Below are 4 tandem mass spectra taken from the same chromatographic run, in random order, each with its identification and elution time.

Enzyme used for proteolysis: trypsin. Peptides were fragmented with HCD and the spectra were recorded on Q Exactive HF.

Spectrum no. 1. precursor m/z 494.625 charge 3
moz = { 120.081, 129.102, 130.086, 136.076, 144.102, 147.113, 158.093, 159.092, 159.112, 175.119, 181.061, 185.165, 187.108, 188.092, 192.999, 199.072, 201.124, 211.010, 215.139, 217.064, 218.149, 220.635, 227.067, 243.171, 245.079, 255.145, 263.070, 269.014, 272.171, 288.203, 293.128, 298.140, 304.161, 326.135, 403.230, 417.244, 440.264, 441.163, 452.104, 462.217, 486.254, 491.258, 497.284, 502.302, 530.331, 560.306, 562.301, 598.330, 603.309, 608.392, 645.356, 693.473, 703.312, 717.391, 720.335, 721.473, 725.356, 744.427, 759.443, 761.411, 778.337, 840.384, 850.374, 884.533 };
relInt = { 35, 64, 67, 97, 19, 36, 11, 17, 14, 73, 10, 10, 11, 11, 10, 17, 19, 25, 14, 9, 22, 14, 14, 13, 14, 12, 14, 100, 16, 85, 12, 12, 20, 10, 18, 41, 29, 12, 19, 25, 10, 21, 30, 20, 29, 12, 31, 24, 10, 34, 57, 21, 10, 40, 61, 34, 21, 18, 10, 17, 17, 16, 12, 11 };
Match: LVRPAAIYTGPAPR - firm
Annotation:
- Imm-Y, 136.08
- y1-NH3, 158.09
- y1, 175.12
- a2, 185.17
- y4 2+, 220.64
- y2-NH3, 255.15
- y2, 272.17
- y4, 440.26
- y5, 497.28
- y6, 598.33
- b6, 608.39
- b7, 721.47
- b8, 884.53
RT: 14.9 min

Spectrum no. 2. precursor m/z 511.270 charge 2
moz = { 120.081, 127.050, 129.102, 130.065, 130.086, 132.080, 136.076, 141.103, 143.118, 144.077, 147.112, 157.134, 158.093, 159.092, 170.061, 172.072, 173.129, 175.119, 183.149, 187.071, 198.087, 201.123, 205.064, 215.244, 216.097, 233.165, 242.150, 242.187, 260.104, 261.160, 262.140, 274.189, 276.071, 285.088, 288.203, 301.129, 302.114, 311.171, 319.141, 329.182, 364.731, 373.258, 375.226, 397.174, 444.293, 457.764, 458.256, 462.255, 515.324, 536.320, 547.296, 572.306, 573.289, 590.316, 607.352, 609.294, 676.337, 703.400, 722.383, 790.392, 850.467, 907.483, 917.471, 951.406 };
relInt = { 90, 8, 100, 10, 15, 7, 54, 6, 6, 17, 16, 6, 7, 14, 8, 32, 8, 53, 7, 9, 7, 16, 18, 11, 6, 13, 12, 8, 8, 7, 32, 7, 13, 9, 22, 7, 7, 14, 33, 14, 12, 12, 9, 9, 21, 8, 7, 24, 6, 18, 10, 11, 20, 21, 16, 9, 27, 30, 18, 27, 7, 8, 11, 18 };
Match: EGLDAYVVR - firm
Annotation:
- Imm-Y, 136.08
- y1-NH3, 158.09
- y1, 175.12
- b2, 187.07
- y2, 274.19
- y3, 373.26
- b4-H2O, 397.17
- y4, 536.32
- y5, 607.35
- y6, 722.38
RT: 17.6 min

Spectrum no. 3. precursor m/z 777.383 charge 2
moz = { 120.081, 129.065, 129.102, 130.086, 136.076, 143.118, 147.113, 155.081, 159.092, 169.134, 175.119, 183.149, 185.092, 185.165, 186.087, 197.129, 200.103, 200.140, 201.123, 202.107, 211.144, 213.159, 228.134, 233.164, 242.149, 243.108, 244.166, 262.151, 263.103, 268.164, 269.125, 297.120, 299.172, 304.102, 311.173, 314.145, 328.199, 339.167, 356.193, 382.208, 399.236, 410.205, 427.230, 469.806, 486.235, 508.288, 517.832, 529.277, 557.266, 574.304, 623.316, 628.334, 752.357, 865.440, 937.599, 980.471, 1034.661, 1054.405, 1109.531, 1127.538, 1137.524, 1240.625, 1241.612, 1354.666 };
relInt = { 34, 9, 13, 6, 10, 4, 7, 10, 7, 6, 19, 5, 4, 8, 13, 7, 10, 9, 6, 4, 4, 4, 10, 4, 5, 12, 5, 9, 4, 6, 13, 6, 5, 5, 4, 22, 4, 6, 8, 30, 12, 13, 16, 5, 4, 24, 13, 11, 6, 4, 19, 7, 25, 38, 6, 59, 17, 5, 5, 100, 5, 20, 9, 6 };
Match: AGANLFDLEDFVSR - firm
Annotation:
- Imm-F, 120.08
- b2, 129.07
- y1, 175.12
- internal-AN, 186.09
- b3, 200.10
- internal-NL-CO, 200.14
- internal-NL, 228.13
- internal-GAN, 243.11
- y2, 262.15
- internal-FD, 263.10
- b4-NH3, 297.12
- internal-ANL, 299.17
- b4, 314.15
- internal-GANL, 356.19
- a5, 399.24
- b5-NH3, 410.21
- b5, 427.23
- y4, 508.29
- b6-NH3, 557.27
- b6, 574.30
- y5, 623.32
- y6, 752.36
- y7, 865.44
- y8, 980.47
- y9-H2O, 1109.53
- y9, 1127.54
- y10, 1240.63
- y11, 1354.67
RT: 27.0 min

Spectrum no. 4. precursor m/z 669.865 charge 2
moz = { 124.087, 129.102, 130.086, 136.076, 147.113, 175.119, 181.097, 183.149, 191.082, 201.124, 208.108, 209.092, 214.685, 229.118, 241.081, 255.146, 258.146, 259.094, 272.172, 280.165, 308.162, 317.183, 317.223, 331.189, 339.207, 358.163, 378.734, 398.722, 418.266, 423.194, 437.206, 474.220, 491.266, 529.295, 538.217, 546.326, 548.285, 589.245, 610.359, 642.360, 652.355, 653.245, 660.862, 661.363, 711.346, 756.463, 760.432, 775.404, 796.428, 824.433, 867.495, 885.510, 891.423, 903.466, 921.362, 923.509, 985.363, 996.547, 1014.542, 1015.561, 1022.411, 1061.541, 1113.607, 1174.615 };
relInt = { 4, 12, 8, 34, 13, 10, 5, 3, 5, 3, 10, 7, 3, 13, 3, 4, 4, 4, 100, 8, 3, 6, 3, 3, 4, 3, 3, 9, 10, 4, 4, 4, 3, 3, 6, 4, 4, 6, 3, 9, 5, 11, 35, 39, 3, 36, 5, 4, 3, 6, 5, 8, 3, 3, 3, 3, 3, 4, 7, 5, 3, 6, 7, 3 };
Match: QPVEEPLQTGIK - firm
Annotation:
- y1-H2O, 129.10
- y1-NH3, 130.09
- y1, 147.11
- internal-VE-CO, 201.12
- b2-H2O, 208.11
- b2-NH3, 209.09
- internal-VE, 229.12
- internal-EE-H2O, 241.08
- internal-EE, 259.09
- b3-NH3, 308.16
- y3, 317.22
- internal-VEE, 358.16
- y7 2+, 378.73
- y4, 418.27
- b4-NH3, 437.21
- y5-NH3, 529.30
- y5, 546.33
- internal-PLQTGI, 610.36
- p-H2O 2+, 660.86
- p-NH3 2+, 661.36
- y7, 756.46
- b7-H2O, 775.40
- y8-H2O, 867.50
- y8, 885.51
- b8-H2O, 903.47
- y9-H2O, 996.55
- y9, 1014.54
- b10-H2O, 1061.54
- y10, 1113.61
- b11-H2O, 1174.62
RT: 15.3 min